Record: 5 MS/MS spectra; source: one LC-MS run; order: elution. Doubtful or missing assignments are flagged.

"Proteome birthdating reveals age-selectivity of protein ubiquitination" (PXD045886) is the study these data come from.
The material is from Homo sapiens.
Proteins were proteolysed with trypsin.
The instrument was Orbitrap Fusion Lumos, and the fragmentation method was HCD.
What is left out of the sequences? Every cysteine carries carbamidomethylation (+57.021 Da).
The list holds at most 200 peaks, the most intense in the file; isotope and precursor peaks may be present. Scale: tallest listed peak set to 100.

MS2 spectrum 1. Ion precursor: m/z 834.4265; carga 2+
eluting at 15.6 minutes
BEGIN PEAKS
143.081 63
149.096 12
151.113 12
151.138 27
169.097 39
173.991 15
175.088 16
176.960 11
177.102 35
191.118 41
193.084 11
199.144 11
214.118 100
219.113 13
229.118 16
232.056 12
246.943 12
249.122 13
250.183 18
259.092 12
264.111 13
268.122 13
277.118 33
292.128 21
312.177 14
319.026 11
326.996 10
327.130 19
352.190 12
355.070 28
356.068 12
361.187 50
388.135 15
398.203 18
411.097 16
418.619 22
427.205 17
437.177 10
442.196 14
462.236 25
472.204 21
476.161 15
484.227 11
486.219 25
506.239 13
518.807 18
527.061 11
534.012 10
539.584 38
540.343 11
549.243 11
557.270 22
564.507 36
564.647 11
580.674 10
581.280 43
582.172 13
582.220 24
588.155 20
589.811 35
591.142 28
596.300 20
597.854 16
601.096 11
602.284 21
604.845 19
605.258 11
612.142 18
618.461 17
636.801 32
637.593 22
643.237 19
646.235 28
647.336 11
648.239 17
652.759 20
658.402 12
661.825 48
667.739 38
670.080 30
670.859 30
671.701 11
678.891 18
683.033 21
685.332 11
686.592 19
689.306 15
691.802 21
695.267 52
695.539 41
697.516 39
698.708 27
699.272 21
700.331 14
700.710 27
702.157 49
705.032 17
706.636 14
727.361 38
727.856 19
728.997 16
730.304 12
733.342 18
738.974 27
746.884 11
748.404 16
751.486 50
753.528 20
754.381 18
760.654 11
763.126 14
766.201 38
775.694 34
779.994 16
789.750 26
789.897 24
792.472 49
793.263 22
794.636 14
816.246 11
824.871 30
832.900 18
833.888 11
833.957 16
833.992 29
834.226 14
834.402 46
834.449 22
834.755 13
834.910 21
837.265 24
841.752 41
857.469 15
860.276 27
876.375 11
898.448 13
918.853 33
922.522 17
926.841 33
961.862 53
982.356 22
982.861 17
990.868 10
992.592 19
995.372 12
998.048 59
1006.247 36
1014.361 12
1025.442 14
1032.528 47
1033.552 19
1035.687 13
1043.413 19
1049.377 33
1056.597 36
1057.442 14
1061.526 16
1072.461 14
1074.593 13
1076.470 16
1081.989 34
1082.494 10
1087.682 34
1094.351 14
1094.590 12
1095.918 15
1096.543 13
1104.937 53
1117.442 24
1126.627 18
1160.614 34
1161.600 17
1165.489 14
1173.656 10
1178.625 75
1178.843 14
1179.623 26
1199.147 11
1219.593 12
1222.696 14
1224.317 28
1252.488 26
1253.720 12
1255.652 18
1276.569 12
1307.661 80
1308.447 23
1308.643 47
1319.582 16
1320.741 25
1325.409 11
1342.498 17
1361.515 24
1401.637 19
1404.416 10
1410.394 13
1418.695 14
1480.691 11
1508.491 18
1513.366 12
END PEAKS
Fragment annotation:
143.08 b2
151.14 y1
214.12 b3
361.19 b4
589.81 y10²⁺
730.30 b7-NH3
754.38 y13-H2O²⁺
789.90 y14-H2O²⁺
792.47 y7
876.38 b8
1160.61 y10-H2O
1161.60 y10-NH3
1178.63 y10
1179.62 y10 13C
1307.66 y11
1319.58 b12
First choice: AAAFEEQENETVVVK[+4.0251] (confidence 55%) or anything else (confidence 45%)

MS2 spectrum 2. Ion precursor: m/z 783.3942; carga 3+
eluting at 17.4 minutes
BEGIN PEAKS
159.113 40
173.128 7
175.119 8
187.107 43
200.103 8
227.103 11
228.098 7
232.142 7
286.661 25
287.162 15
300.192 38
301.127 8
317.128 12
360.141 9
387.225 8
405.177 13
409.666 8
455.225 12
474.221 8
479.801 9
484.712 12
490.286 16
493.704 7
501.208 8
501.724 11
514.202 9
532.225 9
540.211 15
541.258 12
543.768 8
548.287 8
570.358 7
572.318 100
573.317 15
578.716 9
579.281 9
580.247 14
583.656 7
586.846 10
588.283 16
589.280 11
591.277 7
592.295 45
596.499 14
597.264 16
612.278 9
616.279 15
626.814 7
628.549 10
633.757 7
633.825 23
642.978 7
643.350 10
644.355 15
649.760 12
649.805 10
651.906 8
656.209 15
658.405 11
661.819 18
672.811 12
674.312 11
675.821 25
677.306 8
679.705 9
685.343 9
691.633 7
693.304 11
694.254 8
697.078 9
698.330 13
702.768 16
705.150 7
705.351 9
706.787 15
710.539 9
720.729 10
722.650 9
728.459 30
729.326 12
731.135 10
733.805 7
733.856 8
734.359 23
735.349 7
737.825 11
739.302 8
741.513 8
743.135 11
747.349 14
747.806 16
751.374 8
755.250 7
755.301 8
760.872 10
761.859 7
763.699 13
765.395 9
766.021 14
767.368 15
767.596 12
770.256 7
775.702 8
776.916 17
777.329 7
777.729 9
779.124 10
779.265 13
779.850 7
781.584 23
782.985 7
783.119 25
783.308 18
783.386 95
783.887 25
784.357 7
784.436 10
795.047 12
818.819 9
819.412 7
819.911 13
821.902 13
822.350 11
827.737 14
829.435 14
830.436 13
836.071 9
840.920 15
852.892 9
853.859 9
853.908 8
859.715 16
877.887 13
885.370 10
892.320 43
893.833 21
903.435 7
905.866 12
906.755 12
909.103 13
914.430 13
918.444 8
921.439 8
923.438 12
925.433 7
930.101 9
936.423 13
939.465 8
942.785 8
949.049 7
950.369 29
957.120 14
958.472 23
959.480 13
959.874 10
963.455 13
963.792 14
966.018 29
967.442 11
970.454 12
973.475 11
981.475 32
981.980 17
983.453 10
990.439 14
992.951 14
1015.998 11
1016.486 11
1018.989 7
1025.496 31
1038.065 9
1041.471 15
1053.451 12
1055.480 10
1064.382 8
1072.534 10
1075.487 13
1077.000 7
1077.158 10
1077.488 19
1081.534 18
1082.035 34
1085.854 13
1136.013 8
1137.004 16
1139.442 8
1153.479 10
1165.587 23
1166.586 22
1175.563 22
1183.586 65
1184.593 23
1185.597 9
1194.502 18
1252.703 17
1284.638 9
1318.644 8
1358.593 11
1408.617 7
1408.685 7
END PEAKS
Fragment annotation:
159.11 a2
175.12 y1
187.11 b2
286.66 y5²⁺
287.16 y5²⁺ 13C
300.19 b3
387.23 b4
543.77 y9²⁺
572.32 y5
573.32 y5 13C
592.30 y10²⁺
612.28 internal PQEWA
643.35 y6
751.37 b13-H2O²⁺
819.41 y13-NH3²⁺
819.91 y13-NH3²⁺ 13C
829.44 y7
830.44 y7 13C
958.47 y8
959.48 y8 13C
981.48 y16²⁺
981.98 y16²⁺ 13C
1016.49 y17-NH3²⁺
1072.53 y18-H2O²⁺
1081.53 y18²⁺
1082.04 y18²⁺ 13C
1165.59 b10
1166.59 b10 13C
1183.59 y10
1184.59 y10 13C
1185.60 y10 13C2
1284.64 y11
First choice: SVLSSGYQK[+114.0429]TPQEWAPQTAR (confidence 85%) or anything else (confidence 15%)
Calculated monoisotopic mass: 2347.1557 Da; Mass error: +2.2 ppm; Stretches of unproven order: S1-V2, S5-K9, P16-A19

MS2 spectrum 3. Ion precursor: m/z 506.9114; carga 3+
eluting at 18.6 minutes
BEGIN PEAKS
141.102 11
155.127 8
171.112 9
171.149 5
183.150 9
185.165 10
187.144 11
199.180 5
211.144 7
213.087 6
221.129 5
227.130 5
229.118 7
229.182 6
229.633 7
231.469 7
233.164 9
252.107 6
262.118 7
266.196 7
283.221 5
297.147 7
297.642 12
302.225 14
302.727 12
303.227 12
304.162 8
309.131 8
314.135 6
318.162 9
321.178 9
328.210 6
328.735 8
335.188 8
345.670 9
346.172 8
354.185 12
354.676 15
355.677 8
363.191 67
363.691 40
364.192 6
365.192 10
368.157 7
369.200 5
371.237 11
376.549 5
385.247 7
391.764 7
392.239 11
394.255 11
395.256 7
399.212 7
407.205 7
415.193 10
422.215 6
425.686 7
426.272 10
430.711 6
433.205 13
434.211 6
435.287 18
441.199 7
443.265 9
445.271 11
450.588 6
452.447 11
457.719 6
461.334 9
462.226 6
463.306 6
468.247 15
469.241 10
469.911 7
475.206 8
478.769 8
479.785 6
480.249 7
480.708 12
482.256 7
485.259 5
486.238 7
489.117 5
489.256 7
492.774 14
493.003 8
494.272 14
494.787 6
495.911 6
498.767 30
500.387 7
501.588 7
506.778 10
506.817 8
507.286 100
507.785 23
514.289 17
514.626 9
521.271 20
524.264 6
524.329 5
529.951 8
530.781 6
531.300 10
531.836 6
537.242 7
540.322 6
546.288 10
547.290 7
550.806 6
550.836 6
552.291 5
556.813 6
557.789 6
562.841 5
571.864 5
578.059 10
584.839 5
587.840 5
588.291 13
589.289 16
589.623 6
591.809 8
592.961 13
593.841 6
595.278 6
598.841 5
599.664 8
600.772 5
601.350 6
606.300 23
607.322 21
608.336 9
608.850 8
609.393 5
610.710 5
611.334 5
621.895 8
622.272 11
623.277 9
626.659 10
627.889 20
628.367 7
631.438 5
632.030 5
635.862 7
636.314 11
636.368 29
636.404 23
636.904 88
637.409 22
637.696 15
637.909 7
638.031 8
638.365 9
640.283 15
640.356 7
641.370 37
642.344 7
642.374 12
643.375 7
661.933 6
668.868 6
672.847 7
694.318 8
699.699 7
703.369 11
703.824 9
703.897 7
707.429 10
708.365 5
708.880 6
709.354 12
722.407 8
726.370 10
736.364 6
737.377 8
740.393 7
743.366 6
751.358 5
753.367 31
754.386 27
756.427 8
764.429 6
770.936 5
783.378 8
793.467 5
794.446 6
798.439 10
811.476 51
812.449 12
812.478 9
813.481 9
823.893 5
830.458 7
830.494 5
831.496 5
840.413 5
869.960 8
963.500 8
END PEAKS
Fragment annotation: -
First choice: unassigned

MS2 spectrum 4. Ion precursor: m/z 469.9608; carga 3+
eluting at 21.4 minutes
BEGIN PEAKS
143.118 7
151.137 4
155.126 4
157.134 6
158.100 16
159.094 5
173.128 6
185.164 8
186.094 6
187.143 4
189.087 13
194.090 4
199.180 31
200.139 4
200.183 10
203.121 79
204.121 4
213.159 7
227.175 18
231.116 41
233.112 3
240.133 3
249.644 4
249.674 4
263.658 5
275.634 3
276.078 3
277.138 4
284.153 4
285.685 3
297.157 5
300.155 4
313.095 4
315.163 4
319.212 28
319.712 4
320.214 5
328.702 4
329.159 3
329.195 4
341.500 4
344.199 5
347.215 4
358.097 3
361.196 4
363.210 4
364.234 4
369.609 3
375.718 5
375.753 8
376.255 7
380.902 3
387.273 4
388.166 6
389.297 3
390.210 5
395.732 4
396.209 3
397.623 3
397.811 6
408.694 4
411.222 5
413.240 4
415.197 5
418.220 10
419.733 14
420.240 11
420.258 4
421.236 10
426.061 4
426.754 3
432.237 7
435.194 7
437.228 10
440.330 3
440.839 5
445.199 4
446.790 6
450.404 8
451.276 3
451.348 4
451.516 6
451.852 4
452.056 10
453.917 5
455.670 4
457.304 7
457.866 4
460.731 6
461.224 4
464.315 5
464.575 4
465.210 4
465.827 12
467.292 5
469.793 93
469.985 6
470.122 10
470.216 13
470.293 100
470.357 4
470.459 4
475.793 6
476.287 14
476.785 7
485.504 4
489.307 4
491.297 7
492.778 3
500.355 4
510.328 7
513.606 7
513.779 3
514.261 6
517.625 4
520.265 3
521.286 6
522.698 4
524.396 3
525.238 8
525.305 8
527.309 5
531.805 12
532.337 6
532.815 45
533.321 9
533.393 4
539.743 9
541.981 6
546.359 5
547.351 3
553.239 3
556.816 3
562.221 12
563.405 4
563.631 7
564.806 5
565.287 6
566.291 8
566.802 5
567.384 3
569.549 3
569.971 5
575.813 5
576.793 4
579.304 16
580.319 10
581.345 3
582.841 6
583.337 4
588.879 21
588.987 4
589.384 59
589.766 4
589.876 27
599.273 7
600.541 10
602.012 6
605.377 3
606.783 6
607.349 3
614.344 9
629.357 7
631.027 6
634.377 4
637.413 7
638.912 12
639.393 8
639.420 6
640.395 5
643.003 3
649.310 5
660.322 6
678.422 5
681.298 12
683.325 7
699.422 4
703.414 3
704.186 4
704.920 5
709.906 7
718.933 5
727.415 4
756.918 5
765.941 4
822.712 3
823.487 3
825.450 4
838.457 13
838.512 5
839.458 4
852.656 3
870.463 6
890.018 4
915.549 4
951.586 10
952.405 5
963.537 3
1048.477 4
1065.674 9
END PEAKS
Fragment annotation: -
First choice: unknown

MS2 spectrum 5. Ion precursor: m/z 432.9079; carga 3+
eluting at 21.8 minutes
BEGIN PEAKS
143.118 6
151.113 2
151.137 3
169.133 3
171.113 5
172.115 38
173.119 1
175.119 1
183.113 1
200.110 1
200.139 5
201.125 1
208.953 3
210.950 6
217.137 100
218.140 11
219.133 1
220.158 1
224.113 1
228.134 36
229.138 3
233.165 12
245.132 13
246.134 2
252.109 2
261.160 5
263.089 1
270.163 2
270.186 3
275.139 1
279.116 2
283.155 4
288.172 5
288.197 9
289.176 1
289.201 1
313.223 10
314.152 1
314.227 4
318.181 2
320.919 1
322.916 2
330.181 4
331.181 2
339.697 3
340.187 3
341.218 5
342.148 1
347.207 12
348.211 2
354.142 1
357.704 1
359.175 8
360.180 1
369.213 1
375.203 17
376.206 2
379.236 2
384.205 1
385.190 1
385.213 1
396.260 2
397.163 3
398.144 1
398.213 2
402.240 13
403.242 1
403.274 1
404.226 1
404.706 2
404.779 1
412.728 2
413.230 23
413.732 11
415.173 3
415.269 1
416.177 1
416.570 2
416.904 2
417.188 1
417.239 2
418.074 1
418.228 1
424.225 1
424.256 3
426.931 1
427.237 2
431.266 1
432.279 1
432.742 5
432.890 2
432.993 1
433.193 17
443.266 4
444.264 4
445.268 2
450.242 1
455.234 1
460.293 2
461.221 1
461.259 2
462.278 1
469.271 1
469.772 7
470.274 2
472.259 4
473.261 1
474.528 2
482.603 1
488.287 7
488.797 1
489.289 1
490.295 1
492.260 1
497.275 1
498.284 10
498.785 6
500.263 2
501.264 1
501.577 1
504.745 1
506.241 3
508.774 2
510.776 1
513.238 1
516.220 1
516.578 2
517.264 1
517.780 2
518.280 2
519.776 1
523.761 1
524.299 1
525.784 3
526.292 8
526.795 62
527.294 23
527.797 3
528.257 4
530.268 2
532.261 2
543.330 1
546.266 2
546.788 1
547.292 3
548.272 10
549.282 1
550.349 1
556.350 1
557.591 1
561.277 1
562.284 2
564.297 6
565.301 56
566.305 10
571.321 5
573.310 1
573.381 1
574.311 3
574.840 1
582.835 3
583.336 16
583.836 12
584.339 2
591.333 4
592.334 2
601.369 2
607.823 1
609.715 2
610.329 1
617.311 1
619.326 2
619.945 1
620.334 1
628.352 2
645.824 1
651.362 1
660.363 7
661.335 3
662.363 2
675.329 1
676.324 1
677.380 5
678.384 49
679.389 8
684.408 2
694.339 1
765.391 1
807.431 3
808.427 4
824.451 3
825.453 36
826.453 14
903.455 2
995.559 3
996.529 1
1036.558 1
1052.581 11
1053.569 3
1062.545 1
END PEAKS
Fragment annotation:
143.12 internal IG-CO
151.14 y1
171.11 internal IG
217.14 a2
218.14 a2 13C
224.11 internal NH-CO
228.13 internal IGG
229.14 internal IGG 13C
233.17 internal LF-CO
245.13 b2
246.13 b2 13C
252.11 internal NH
261.16 internal LF
270.19 y2-H2O
283.16 y4²⁺
288.20 y2
289.20 y2 13C
318.18 internal GLF
331.18 a4
339.70 y5²⁺
341.22 internal IGGL
359.18 b4
360.18 b4 13C
375.20 internal GGLF
376.21 internal GGLF 13C
385.21 y3-NH3
402.24 y3
403.24 y3 13C
413.23 y6²⁺
413.73 y6²⁺ 13C
415.17 internal YNH
416.18 internal YNH 13C
424.23 internal FIY
431.27 internal GLFI
444.26 a5
445.27 a5 13C
461.26 y7-NH3²⁺
469.77 y7²⁺
470.27 y7²⁺ 13C
472.26 b5
473.26 b5 13C
498.28 y8²⁺
498.79 y8²⁺ 13C
526.80 y9²⁺
527.29 y9²⁺ 13C
527.80 y9²⁺ 13C2
528.26 internal IYNH
547.29 y4-H2O
548.27 y4-NH3
565.30 y4
566.31 y4 13C
583.34 y10²⁺
583.84 y10²⁺ 13C
584.34 y10²⁺ 13C2
591.33 a6
592.33 a6 13C
619.33 b6
620.33 b6 13C
678.38 y5
679.39 y5 13C
808.43 y6-NH3
825.45 y6
826.45 y6 13C
995.56 y8
1052.58 y9
First choice: MIGGLFIYNHK[+4.0251] (confidence 99%)
Calculated monoisotopic mass: 1295.6998 Da; Mass error: +1.6 ppm; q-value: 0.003; Stretches of unproven order: none